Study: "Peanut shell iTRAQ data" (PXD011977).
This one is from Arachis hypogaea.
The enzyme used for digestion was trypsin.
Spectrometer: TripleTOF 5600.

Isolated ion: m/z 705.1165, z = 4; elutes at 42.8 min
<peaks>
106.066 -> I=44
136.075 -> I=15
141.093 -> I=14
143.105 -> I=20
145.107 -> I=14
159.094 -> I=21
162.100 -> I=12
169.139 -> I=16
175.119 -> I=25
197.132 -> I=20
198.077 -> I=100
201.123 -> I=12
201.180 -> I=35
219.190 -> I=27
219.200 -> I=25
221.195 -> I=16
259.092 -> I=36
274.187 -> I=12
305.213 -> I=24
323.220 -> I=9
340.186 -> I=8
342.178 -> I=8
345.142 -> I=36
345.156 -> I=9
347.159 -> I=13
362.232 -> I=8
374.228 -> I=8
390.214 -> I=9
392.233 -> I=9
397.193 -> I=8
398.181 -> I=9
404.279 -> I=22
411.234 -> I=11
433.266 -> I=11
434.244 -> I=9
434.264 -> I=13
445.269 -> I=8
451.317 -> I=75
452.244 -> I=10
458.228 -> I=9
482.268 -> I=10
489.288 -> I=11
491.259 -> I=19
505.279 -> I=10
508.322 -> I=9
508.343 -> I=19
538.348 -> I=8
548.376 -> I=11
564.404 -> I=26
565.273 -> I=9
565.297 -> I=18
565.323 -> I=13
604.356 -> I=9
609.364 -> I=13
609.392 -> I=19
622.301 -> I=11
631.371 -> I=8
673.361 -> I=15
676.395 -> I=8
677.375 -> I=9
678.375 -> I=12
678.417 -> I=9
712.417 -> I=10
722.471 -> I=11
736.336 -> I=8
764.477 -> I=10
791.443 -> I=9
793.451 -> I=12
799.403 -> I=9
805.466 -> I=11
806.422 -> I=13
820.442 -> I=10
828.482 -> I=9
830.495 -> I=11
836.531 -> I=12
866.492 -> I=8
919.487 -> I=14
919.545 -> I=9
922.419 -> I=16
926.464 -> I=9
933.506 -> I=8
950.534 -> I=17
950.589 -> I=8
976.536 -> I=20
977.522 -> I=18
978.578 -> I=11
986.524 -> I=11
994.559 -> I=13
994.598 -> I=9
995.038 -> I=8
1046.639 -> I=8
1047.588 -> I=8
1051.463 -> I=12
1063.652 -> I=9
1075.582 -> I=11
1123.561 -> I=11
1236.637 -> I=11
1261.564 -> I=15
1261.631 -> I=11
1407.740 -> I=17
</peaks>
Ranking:
  [+304.2054]-EMIQLGVPVVDAPLEGENMTGASR (high, 90%)
Mods: an iTRAQ 8-plex tag on the N-terminus
Theoretical neutral mass: 2816.4355 Da
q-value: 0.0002
Order taken from the database: L5-G6, V7-A12, P13-L14, G16-E17, G21-S23
Peaks accounted for:
175.119 → y1
305.213 → tag ion
390.214 → y4
434.264 → b1
491.259 → y5
565.297 → b2
622.301 → y6
678.375 → b3
736.336 → y7
806.422 → b4
922.419 → y9
976.536 → b6
1051.463 → y10
1261.564 → y12